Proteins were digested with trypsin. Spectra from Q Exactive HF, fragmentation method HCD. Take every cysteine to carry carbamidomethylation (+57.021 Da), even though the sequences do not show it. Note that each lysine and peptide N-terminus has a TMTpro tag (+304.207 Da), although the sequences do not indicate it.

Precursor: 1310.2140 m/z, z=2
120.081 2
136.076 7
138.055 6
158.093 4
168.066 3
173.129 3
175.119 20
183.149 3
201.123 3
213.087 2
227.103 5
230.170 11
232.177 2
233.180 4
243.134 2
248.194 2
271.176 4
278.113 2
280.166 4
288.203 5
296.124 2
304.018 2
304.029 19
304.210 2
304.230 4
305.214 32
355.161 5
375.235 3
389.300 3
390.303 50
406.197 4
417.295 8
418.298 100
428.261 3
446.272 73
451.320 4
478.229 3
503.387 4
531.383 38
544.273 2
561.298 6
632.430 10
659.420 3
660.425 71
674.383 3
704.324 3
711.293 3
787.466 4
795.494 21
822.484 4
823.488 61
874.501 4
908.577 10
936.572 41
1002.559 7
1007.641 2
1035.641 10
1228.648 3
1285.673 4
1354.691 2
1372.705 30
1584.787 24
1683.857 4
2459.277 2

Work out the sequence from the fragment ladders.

The precursor ion (m/z 1310.2140, charge 2+) has a neutral mass of 2618.413 Da.

y fragments, read from the C-terminus, starting with one water and one proton (19.018):
y1 175.119: +156.101 = R
y2 288.203: +113.084 = L/I
y3 375.235: +87.032 = S
y4 446.272: +71.037 = A
y5 561.298: +115.026 = D
y6 674.383: +113.085 = L/I
y7 787.466: +113.083 = L/I
y8 874.501: +87.035 = S
y9 1002.559: +128.058 = Q
y11 1228.648: +226.089 = a mass that would fit E + P
y12 1285.673: +57.025 = G
y13 1372.705: +87.032 = S
y15 1584.787: +212.082 = a mass that would fit D + P
y16 1683.857: +99.070 = V
Remainder from the last y ion to MH+: 935.56 = an unassigned stretch

b ladder, read from the N-terminal end, beginning with a proton (1.007):
b1 418.298: +417.291 = L/I with the terminal +304.21
b2 531.383: +113.085 = L/I
b3 660.425: +129.042 = E
b4 823.488: +163.063 = Y
b5 936.572: +113.084 = L/I
b6 1035.641: +99.069 = V

From these steps alone: LLEYLV{212.082}SG{226.089}QSLLDASLR. Mass does not tell L from I, so L stands for either.

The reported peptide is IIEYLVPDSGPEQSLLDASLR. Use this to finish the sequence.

PD weighs 212.080, for the gap of 212.082.
PE weighs 226.095, for the gap of 226.089.
Its calculated mass is 2618.413 Da, and the precursor gives 2618.413.

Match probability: 99%
Interpreted peaks: immonium Y = 136.08; y1-NH3 = 158.09; internal-SL-CO = 173.13; y1 = 175.12; internal-SL = 201.12; internal-PD = 213.09; internal-PE = 227.10; internal-IE = 243.13; y2-NH3 = 271.18; y2 = 288.20; whole tag = 305.21; internal-PEQ = 355.16; y3 = 375.24; a1 = 390.30; internal-IEY = 406.20; b1 = 418.30; y4-H2O = 428.26; y4 = 446.27; a2 = 503.39; b2 = 531.38; y5-NH3 = 544.27; y5 = 561.30; a3 = 632.43; b3 = 660.43; y6 = 674.38; y7 = 787.47; a4 = 795.49; b4 = 823.49; y8 = 874.50; a5 = 908.58; b5 = 936.57; y9 = 1002.56; a6 = 1007.64; b6 = 1035.64; y11 = 1228.65; y12 = 1285.67; y13-H2O = 1354.69; y13 = 1372.71; y15 = 1584.79; y16 = 1683.86